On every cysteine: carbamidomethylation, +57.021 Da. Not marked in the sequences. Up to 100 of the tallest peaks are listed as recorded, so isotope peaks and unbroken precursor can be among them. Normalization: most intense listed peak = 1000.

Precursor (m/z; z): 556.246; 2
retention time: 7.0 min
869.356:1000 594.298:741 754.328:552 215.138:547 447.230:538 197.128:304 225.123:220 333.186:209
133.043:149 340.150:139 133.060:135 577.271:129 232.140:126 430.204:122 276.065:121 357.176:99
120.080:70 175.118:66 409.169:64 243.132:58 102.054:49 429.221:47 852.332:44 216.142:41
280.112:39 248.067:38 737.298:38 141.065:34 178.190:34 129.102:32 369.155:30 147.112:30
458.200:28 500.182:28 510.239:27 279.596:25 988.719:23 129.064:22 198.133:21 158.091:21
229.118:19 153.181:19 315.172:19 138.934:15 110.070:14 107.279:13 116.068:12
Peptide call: ELDCFNTGR
Confidence: almost certain, 99%
Modified residues: only the fixed ones | Molecular formula: C45H70N14O17S | Theoretical neutral mass: 1110.4764 Da | Intensity explained: 84% | Bond coverage: 7 of 8 | Observed mass: 1110.477 Da | Order not shown by the fragments: E1-L2
Peak assignments:
a1: 102.054
imm. F: 120.080
imm. C(cam): 133.043
y1-NH3: 158.091
y1: 175.118
a2: 215.138
a2 M+1: 216.142
b2-H2O: 225.123
int LD: 229.118
y2: 232.140
b2: 243.132
int DC-CO: 248.067
int DC: 276.065
y3-H2O: 315.172
y3: 333.186
b3-H2O: 340.150
y6-NH3^2: 369.155
y4-H2O: 429.221
y4-NH3: 430.204
y4: 447.230
b4-H2O: 500.182
y5-NH3: 577.271
y5: 594.298
y6-NH3: 737.298
y6: 754.328
y7-NH3: 852.332
y7: 869.356

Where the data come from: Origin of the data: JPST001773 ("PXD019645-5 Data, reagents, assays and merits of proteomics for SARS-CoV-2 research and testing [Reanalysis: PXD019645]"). Digestion enzyme: trypsin. Note that the instrument was Orbitrap Fusion Lumos.